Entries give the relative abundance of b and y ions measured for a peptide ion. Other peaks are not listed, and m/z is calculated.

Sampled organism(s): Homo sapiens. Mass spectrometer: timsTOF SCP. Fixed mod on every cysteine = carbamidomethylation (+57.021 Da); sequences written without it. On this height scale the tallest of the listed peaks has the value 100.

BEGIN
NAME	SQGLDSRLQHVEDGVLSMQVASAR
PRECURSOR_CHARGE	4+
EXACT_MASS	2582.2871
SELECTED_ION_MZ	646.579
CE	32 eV
333.188 / 72 = y3
404.225 / 67 = y4
503.294 / 33 = y5
611.320 / 59 = b11++
631.352 / 37 = y6
744.363 / 75 = b7
761.866 / 52 = b14++
762.393 / 100 = y7
811.400 / 39 = b15++
849.425 / 33 = y8
1041.008 / 45 = b19++
END

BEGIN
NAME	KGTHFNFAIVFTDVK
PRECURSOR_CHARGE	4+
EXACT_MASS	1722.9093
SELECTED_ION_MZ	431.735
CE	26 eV
246.181 / 39 = y2
416.709 / 69 = b7++
424.230 / 29 = b4
452.227 / 22 = b8++
462.256 / 74 = y4
609.324 / 100 = y5
685.342 / 45 = b6
708.393 / 34 = y6
903.447 / 28 = b8
END

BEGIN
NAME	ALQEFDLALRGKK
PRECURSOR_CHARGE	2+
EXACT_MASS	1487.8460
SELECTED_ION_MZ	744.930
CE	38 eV
313.187 / 69 = b3
589.298 / 100 = b5
672.452 / 77 = y6
704.325 / 59 = b6
785.536 / 54 = y7
900.562 / 59 = y8
1047.631 / 50 = y9
1176.674 / 49 = y10
1214.653 / 8 = b11
END

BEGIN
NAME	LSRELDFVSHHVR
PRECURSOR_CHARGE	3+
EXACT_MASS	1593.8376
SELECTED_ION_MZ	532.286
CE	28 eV
274.187 / 51 = y2
300.179 / 100 = b5++
318.172 / 52 = y5++
411.246 / 38 = y3
441.241 / 61 = y7++
486.267 / 17 = b4
524.277 / 60 = b9++
548.305 / 41 = y4
635.337 / 77 = y5
714.378 / 35 = b6
861.446 / 31 = b7
1184.606 / 26 = b10
END

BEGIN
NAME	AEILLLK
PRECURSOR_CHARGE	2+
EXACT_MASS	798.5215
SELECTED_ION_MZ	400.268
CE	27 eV
260.197 / 69 = y2
314.171 / 73 = b3
373.281 / 23 = y3
427.255 / 94 = b4
486.365 / 100 = y4
599.449 / 62 = y5
728.492 / 90 = y6
END

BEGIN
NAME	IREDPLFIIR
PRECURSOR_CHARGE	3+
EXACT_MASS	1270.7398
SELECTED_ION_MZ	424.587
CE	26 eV
257.635 / 28 = b4++
270.192 / 28 = b2
288.203 / 25 = y2
306.161 / 24 = b5++
399.235 / 21 = b3
401.287 / 49 = y3
514.262 / 100 = b4
548.355 / 98 = y4
549.321 / 7 = b9++
611.315 / 38 = b5
661.440 / 23 = y5
724.399 / 48 = b6
758.492 / 19 = y6
871.467 / 21 = b7
END

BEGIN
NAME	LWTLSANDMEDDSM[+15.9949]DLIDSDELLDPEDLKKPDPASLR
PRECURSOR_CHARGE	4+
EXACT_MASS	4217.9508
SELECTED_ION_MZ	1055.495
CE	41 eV
300.171 / 44 = b2
401.218 / 98 = b3
514.302 / 72 = b4
543.325 / 52 = y5
672.372 / 53 = b6
733.404 / 88 = y13++
755.405 / 70 = y7
786.414 / 98 = b7
790.918 / 97 = y14++
847.460 / 100 = y15++
883.500 / 64 = y8
901.441 / 75 = b8
1026.036 / 60 = y18++
1032.482 / 21 = b9
1069.552 / 89 = y19++
1127.066 / 67 = y20++
1161.525 / 25 = b10
1183.608 / 97 = y21++
1276.551 / 61 = b11
END

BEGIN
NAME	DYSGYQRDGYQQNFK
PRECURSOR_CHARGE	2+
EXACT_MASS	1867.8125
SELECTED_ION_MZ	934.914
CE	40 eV
294.181 / 100 = y2
408.224 / 21 = y3
423.151 / 75 = b4
664.341 / 61 = y5
870.374 / 47 = b7
985.401 / 33 = b8
END

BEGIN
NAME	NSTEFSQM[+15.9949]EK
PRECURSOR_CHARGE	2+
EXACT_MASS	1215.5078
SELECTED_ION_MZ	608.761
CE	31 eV
303.130 / 71 = b3
423.191 / 42 = y3
432.173 / 59 = b4
551.249 / 88 = y4
638.281 / 100 = y5
785.350 / 65 = y6
914.392 / 31 = y7
941.367 / 50 = b8
1015.440 / 38 = y8
1102.472 / 45 = y9
END